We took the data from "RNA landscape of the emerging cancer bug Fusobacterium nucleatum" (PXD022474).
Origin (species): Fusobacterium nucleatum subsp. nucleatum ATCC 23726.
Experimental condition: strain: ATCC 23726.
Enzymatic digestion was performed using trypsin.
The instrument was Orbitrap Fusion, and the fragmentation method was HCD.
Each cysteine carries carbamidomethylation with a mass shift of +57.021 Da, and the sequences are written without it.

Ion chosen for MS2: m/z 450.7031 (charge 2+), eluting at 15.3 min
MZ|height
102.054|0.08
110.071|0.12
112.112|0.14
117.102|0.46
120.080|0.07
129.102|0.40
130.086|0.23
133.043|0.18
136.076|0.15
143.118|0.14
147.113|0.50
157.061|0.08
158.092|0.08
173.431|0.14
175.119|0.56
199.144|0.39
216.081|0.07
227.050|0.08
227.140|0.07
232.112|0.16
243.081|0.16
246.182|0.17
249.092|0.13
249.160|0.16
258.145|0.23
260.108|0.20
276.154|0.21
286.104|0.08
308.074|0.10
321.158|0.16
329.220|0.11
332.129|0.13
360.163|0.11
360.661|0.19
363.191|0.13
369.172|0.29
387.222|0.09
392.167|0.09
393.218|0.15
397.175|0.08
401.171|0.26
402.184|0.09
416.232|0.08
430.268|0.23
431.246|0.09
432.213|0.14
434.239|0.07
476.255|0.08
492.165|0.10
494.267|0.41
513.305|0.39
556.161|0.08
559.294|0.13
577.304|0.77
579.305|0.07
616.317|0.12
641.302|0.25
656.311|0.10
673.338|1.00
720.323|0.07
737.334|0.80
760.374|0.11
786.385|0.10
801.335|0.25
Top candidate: VCM[Oxidation]TM[Oxidation]VK
Assignment confidence: near certain, 99%
Molecular formula: C35H65N9O12S3 | Theoretical neutral mass: 899.3915 Da | Bond coverage: 6 of 6 | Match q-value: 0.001 | Protein: N-acetylglucosamine-6-phosphate deacetylase (nagA, D5RCG4) | Organism: Fusobacterium nucleatum | Precursor neutral mass: 899.392 Da
Annotated peaks: 129.102 is y1-H2O+, 130.086 is y1-NH3+, 133.043 is imm C(cam), 147.113 is y1+, 232.112 is a2+, 246.182 is y2+, 260.108 is b2+, 321.158 is y5++, 329.220 is y3-CH4SO+, 369.172 is y6-CH4SO++, 392.167 is y6-H2O++, 393.218 is y3+, 401.171 is y6++, 430.268 is y4-CH4SO+, 476.255 is y4-H2O+, 494.267 is y4+, 556.161 is CM[Oxidation]TM[Oxidation] internal, 577.304 is y5-CH4SO+, 641.302 is y5+, 737.334 is y6-CH4SO+, 801.335 is y6+